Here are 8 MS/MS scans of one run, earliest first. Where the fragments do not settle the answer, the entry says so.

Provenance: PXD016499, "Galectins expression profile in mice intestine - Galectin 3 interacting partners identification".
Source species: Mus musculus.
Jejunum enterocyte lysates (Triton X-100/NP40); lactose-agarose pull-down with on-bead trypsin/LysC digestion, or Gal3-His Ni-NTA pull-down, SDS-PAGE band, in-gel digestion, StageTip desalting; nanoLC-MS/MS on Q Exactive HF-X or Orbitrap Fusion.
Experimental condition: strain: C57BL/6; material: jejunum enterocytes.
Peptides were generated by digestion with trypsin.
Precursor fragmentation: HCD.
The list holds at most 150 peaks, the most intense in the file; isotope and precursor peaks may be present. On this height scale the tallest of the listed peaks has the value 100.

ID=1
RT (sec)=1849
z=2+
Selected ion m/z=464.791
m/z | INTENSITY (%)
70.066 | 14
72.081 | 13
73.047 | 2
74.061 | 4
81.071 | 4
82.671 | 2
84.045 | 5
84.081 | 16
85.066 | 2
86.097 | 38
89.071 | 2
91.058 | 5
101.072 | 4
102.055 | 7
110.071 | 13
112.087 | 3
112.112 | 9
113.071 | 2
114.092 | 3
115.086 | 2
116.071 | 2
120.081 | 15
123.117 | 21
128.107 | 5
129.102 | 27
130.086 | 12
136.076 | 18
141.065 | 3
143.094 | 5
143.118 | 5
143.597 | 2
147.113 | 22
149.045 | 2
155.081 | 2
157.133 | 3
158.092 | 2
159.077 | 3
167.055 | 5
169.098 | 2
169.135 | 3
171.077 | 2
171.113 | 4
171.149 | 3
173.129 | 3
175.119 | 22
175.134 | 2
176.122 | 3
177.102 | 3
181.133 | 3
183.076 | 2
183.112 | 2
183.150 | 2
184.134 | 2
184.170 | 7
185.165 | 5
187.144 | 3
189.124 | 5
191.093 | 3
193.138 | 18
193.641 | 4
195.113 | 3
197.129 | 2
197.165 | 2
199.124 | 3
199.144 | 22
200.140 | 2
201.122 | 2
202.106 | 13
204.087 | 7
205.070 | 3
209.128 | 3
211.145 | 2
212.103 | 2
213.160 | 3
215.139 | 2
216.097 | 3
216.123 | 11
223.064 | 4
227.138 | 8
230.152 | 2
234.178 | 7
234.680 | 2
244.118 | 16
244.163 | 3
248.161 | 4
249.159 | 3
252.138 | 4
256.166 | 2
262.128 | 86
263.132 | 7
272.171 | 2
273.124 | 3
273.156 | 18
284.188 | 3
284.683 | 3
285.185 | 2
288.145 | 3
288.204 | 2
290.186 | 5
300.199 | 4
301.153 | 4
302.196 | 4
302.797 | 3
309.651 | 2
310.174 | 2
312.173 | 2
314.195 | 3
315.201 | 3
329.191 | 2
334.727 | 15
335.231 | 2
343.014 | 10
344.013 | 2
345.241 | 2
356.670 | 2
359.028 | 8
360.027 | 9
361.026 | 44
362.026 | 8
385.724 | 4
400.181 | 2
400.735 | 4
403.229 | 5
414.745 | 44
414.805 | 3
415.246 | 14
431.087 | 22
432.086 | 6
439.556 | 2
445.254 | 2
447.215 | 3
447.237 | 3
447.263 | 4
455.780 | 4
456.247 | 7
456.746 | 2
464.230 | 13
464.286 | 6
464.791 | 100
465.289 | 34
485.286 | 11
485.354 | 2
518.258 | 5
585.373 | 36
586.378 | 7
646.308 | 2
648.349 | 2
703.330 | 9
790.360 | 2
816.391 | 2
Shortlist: none found
Measured neutral mass: 927.567 Da

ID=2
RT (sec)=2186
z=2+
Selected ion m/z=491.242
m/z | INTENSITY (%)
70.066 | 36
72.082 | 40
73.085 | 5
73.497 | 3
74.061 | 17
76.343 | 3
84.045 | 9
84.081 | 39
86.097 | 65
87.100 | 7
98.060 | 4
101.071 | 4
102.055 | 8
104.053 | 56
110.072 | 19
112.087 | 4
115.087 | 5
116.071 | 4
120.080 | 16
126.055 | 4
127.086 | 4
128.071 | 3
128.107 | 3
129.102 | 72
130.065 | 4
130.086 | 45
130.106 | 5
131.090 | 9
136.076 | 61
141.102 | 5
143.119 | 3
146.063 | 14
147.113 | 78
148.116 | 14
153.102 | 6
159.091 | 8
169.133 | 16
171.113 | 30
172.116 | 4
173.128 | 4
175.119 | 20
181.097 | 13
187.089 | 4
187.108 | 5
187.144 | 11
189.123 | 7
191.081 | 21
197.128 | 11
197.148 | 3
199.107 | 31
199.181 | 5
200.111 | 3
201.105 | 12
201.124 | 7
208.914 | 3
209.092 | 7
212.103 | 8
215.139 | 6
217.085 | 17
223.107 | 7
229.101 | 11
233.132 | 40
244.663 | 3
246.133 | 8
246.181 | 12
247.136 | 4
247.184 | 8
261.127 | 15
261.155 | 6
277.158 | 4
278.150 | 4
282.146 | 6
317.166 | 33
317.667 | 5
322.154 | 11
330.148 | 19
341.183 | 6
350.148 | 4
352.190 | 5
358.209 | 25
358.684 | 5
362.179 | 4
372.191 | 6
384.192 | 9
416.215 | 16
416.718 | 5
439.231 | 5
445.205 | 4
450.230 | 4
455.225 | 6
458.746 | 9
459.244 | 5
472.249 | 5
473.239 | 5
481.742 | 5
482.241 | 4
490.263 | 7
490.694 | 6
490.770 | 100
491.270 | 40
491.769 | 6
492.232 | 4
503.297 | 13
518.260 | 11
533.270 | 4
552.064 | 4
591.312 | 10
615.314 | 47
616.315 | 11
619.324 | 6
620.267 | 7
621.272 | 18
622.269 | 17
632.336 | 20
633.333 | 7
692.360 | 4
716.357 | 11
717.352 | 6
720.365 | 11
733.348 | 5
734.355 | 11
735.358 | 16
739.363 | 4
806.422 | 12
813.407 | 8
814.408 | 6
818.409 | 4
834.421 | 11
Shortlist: no confident match
Measured neutral mass: 980.469 Da

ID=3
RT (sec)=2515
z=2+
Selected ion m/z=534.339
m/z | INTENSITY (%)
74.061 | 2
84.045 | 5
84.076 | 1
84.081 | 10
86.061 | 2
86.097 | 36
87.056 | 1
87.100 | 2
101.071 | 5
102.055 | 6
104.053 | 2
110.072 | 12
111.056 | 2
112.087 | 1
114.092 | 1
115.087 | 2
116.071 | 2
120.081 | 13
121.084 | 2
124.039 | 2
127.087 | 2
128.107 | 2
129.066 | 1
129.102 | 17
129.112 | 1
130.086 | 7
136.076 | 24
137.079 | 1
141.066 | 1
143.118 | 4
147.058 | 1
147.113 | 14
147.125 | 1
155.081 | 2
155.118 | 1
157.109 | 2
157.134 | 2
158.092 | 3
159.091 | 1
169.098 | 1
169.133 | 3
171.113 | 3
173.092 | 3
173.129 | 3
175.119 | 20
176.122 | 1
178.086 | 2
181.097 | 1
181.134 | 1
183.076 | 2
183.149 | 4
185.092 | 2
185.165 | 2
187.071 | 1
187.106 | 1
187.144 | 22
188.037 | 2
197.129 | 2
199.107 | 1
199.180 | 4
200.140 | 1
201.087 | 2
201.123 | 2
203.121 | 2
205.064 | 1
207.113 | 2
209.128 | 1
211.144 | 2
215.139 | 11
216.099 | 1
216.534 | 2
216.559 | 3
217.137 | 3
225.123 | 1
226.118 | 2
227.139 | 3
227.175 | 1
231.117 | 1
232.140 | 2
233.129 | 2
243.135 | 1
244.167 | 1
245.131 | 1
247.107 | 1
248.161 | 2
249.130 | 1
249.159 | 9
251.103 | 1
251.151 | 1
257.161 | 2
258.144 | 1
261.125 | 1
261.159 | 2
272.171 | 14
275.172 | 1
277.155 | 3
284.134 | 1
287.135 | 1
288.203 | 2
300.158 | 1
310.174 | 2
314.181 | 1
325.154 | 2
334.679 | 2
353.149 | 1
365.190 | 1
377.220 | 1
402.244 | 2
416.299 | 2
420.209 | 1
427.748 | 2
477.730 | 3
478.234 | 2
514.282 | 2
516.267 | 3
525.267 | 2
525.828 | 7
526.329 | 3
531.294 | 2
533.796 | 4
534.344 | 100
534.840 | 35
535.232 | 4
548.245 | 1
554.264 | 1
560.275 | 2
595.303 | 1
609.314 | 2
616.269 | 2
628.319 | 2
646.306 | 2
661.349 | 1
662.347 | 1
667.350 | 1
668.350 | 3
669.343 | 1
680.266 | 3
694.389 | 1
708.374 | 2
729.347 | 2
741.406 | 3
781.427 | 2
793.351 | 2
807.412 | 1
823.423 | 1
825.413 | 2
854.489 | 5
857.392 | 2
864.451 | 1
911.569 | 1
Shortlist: unidentified
Measured neutral mass: 1066.663 Da
Several fragments fit a peptide of similar m/z: TLLLNHMVK/2 at m/z 534.82, with 147.113 [y1], 215.139 [b2], 377.220 [y3], 514.282 [y4], 628.319 [y5], 741.406 [y6], 854.489 [y7]

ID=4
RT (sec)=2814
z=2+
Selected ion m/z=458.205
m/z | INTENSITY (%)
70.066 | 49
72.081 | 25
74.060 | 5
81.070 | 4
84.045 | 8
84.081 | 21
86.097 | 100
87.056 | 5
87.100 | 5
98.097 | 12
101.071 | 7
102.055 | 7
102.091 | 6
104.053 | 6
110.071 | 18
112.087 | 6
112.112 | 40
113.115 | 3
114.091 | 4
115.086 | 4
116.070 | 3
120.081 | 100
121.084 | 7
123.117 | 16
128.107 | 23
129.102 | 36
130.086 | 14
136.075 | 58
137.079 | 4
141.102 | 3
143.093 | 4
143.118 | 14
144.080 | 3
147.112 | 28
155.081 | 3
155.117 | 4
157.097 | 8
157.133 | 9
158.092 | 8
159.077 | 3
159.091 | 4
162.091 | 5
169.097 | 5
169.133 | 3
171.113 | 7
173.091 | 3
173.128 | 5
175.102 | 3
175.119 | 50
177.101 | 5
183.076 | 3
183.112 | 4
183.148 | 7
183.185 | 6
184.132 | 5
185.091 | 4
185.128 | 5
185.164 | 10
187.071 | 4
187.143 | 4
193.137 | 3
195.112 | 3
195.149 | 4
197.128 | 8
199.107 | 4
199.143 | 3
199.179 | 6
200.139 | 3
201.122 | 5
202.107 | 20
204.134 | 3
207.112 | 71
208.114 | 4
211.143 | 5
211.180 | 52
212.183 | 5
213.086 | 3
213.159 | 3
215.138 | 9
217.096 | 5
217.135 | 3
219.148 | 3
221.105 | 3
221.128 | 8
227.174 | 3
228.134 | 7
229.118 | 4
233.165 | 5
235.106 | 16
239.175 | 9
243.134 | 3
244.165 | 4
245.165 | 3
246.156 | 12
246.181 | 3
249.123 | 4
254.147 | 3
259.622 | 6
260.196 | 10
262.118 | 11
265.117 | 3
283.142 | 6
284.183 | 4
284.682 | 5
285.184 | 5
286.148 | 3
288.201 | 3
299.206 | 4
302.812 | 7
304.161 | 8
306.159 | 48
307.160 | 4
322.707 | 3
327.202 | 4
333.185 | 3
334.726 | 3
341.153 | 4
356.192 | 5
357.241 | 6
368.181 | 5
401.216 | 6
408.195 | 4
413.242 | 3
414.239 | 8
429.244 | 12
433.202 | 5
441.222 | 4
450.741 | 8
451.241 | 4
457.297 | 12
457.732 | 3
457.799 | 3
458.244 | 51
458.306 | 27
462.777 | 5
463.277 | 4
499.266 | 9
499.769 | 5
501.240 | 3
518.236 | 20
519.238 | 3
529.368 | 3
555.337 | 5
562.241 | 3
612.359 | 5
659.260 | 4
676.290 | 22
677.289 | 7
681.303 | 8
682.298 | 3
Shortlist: no confident match
Measured neutral mass: 914.395 Da

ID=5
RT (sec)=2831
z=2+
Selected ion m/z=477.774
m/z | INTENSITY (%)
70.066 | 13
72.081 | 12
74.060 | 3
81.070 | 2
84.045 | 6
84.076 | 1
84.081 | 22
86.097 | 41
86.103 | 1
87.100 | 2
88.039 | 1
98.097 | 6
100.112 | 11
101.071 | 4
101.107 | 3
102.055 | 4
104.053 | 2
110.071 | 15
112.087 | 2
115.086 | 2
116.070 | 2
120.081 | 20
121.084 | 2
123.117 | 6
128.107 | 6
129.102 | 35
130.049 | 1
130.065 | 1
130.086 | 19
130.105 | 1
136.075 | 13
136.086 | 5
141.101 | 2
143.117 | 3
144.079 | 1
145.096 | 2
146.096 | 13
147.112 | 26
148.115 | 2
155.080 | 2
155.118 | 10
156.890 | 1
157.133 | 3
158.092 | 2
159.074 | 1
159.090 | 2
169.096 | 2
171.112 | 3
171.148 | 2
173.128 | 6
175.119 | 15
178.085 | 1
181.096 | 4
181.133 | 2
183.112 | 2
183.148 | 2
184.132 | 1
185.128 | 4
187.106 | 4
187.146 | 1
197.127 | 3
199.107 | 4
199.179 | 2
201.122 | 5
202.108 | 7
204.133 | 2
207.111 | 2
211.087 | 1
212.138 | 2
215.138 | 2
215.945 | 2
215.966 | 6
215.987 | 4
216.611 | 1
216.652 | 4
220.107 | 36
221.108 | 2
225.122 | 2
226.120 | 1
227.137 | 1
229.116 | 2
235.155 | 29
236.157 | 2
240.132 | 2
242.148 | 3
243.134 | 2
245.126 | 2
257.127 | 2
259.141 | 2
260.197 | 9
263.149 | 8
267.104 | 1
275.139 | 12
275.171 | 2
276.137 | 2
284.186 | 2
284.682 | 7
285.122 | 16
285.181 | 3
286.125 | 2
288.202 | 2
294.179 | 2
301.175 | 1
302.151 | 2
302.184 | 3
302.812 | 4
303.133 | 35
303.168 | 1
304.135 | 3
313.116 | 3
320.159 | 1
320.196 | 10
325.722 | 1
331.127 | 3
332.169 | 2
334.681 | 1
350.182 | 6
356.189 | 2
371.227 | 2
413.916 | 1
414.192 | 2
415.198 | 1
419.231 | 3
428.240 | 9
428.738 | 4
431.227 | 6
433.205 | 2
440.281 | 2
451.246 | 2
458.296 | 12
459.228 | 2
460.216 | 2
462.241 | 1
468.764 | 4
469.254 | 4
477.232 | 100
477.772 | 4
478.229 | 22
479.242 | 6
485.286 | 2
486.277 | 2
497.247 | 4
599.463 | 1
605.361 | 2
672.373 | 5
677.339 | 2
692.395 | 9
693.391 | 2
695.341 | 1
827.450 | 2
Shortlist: unknown
Measured neutral mass: 953.533 Da

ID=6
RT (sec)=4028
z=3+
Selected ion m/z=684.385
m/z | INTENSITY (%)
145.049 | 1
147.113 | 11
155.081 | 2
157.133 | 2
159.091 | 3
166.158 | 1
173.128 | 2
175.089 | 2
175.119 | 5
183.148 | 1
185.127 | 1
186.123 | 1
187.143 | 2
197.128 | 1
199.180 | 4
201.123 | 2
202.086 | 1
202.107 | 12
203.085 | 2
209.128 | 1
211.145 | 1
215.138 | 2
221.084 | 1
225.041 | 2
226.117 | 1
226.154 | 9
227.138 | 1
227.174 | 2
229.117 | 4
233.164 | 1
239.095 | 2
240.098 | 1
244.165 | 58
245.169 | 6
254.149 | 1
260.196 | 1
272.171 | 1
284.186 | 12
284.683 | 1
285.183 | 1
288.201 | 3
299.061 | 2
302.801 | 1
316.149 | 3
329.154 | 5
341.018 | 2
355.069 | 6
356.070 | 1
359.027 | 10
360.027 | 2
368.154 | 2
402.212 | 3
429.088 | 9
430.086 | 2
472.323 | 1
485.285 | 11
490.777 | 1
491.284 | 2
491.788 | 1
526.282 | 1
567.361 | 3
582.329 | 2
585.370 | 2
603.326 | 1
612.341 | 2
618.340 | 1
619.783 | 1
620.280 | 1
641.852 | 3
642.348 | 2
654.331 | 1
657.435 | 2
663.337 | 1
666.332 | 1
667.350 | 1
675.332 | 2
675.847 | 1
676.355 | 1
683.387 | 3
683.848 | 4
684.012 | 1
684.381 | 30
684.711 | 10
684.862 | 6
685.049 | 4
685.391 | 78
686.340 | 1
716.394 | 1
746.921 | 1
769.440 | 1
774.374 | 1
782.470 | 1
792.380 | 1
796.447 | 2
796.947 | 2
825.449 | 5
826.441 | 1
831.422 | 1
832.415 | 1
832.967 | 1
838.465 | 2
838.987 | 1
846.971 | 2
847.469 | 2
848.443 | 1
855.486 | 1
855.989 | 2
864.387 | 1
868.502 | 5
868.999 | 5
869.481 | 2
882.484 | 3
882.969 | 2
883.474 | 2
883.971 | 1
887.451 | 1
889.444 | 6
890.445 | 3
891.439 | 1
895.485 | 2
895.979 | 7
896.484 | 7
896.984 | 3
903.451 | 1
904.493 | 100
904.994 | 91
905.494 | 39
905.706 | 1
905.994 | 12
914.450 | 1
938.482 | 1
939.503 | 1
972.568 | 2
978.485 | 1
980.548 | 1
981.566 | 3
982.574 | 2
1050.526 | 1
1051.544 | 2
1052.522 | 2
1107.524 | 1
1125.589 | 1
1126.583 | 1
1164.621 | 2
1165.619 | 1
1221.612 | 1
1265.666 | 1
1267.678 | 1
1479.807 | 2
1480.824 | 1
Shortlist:
#1 RGDVLAAWSGIRPLVTDPK, 0.85
Elemental formula: C92H151N27O26; Bond coverage: 8 of 18; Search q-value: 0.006; Measured neutral mass: 2050.133 Da
Ion assignments: 147.113 [y1], 244.165 [y2], 769.440 [y7], 329.154 [b3], 612.341 [b6], 641.852 [b12++], 746.921 [b14++], 796.447 [b15++], 846.971 [b16++], 904.493 [b17++], 226.154 [y2-H2O], 227.138 [y2-NH3], 939.503 [y18-NH3++], 938.482 [b9-H2O], 1265.666 [b12-NH3], 838.465 [b16-NH3++], 895.485 [b17-H2O++], 895.979 [b17-NH3++], 684.381 [p+++], 157.133 [internal LA-CO], 173.128 [internal VT-CO], 183.148 [internal PL-CO], 185.127 [internal LA], 201.123 [internal VT], 211.145 [internal PL], 316.149 [internal VTD], 526.282 [internal PLVTD], 159.091 [Imm-W], 245.169 [y2 13C], 642.348 [b12++ 13C], 684.711 [p+++ 13C], 685.049 [p+++ 13C2], 796.947 [b15++ 13C], 847.469 [b16++ 13C], 896.484 [b17-NH3++ 13C], 896.984 [b17-NH3++ 13C2], 904.994 [b17++ 13C], 905.494 [b17++ 13C2], 905.994 [b17++ 13C3]

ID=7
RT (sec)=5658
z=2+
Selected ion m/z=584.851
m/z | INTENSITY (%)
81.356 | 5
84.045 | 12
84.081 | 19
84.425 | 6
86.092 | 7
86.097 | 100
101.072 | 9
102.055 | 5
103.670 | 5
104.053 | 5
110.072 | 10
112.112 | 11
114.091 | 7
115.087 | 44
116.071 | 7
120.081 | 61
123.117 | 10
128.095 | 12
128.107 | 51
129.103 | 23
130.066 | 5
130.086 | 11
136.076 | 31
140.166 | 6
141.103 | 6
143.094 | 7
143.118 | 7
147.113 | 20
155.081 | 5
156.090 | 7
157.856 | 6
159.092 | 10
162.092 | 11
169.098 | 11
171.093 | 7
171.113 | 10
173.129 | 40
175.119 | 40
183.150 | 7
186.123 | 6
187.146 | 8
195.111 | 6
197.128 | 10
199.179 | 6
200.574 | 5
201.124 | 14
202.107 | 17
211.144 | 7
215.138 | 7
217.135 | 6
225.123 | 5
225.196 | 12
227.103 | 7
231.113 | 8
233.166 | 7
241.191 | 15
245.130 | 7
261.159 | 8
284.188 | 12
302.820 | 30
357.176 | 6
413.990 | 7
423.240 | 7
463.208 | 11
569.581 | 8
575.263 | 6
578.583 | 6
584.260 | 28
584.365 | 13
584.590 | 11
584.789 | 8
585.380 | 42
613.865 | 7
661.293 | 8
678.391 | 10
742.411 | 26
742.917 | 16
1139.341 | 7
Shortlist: unknown
Measured neutral mass: 1167.687 Da

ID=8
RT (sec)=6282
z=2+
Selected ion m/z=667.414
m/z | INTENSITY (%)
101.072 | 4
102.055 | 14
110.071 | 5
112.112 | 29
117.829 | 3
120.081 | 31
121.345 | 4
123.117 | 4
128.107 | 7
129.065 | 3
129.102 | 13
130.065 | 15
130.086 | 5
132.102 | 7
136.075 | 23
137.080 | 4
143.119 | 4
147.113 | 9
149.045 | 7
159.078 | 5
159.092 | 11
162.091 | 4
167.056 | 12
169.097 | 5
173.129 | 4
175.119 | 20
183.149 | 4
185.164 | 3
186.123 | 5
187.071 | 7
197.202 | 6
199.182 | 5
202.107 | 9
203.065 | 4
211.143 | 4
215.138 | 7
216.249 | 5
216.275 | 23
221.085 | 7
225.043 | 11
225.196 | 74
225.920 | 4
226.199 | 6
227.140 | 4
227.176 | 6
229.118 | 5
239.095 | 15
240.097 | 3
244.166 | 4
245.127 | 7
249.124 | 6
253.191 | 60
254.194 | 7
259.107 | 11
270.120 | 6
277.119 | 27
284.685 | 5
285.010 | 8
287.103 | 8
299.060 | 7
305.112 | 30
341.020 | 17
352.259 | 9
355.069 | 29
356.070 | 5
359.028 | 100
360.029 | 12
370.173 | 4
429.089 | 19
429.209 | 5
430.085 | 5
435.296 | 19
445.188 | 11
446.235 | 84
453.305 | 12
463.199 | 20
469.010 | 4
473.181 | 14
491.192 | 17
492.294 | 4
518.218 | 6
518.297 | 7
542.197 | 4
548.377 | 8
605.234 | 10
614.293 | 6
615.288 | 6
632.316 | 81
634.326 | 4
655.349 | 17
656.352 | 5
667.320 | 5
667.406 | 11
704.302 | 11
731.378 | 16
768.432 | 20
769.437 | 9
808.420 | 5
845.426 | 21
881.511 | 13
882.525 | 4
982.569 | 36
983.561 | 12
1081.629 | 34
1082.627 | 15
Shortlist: unidentified
Measured neutral mass: 1332.813 Da